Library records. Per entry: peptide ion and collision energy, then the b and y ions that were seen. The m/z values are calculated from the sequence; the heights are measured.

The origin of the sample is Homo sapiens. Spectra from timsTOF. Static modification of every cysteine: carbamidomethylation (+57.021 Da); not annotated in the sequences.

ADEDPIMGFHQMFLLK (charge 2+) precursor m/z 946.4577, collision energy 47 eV
260.197 15 y2
316.114 18 b3
373.281 28 y3
431.141 70 b4
520.349 28 y4
528.194 88 b5
641.278 60 b6
651.390 33 y5
772.318 35 b7
779.448 23 y6
829.340 31 b8
916.507 100 y7
976.408 24 b9
1063.576 65 y8
1113.467 18 b10
1120.597 65 y9
1241.526 36 b11
1251.638 43 y10
1364.722 19 y11
1372.566 14 b12
1461.775 19 y12
1519.634 19 b13
1576.802 14 y13
1632.719 15 b14

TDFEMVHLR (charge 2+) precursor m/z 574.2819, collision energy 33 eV
288.203 18 y2
364.150 17 b3
425.262 64 y3
493.193 30 b4
524.330 34 y4
624.233 13 b5
655.371 100 y5
723.302 18 b6
784.413 52 y6
860.361 3 b7
931.482 31 y7
1046.509 15 y8

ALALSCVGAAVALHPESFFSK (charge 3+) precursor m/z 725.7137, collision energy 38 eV
256.166 40 b3
369.250 32 b4
381.213 70 y3
456.282 71 b5
528.282 32 y4
546.280 92 y9^2
615.314 59 y5
631.332 76 y11^2
666.851 69 y12^2
702.370 100 y13^2
716.392 41 b15^2
730.880 65 y14^2
780.414 93 y15^2
780.914 70 b16^2
824.430 28 b17^2
841.409 61 y7
843.439 50 b9
860.430 85 y16^2
903.946 56 y17^2
978.468 39 y8
1013.545 56 b11
1091.552 30 y9
1162.589 50 y10
1261.658 23 y11

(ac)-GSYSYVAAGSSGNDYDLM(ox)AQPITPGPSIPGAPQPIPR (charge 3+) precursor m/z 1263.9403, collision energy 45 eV
482.309 79 y4
692.391 92 y14^2
707.420 85 y6
742.915 100 y15^2
847.983 83 y17^2
932.531 55 y9
1546.261 61 y31^2

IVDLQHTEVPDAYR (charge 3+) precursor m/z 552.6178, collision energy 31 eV
338.182 51 y2
409.219 6 y3
475.733 42 y8^2
544.262 52 y9^2
608.291 45 y10^2
621.299 100 y5
664.833 45 y11^2
720.367 24 y6
722.347 35 y12^2
741.367 16 b13^2
771.881 51 y13^2
807.436 35 b7
849.410 39 y7
936.479 59 b8
950.458 45 y8
1087.517 46 y9

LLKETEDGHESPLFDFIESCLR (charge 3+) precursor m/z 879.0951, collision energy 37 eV
576.780 48 b10^2
585.361 60 b5
664.308 9 y5
698.850 86 y11^2
725.365 74 b13^2
777.392 85 y6
798.899 73 b14^2
856.412 87 b15^2
924.461 68 y7
929.947 77 b16^2
1025.962 77 y17^2
1039.488 85 y8
1076.486 43 y18^2
1186.556 25 y9
1205.055 100 y20^2

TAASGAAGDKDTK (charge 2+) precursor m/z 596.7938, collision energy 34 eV
459.220 88 b6
587.278 52 b8
606.309 48 y5
663.331 77 y6
734.368 80 y7
805.405 100 y8
862.427 92 y9
945.427 80 b11
949.458 90 y10
1020.496 71 y11

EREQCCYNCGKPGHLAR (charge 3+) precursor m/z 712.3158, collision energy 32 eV
543.252 100 b4
650.373 27 y6
703.283 37 b5
778.468 52 y7
1026.377 88 b7

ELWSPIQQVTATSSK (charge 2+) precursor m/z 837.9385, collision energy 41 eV
321.177 61 y3
422.225 55 y4
429.213 73 b3
493.262 84 y5
516.245 46 b4
594.309 81 y6
821.436 100 y8
949.495 65 y9
1062.579 58 y10
1081.568 81 b9
1159.632 32 y11
1246.664 63 y12

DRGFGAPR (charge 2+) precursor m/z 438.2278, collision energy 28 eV
175.119 53 y1
272.135 43 b2
272.172 53 y2
343.209 40 y3
400.230 16 y4
533.247 53 b5
547.299 24 y5
604.284 100 b6
604.320 84 y6
701.337 43 b7

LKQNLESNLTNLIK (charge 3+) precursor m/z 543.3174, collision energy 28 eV
370.245 37 b3
464.248 35 b8^2
484.288 26 b4
487.324 57 y4
571.314 61 b10^2
588.372 57 y5
597.372 19 b5
701.456 62 y6
726.414 21 b6
757.930 100 y13^2
813.446 38 b7
815.499 21 y7
902.531 25 y8
927.489 31 b8

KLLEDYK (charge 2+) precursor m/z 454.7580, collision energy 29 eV
310.176 89 y2
425.203 100 y3
484.313 70 b4
554.246 89 y4
599.340 68 b5
667.330 74 y5
780.414 41 y6

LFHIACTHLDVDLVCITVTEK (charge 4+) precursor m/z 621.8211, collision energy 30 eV
476.271 34 y4
577.319 32 y5
604.798 52 b10^2
654.332 100 b11^2
690.403 62 y6
696.358 64 y12^2
711.845 90 b12^2
768.387 71 b13^2
850.434 61 y7
897.937 69 b15^2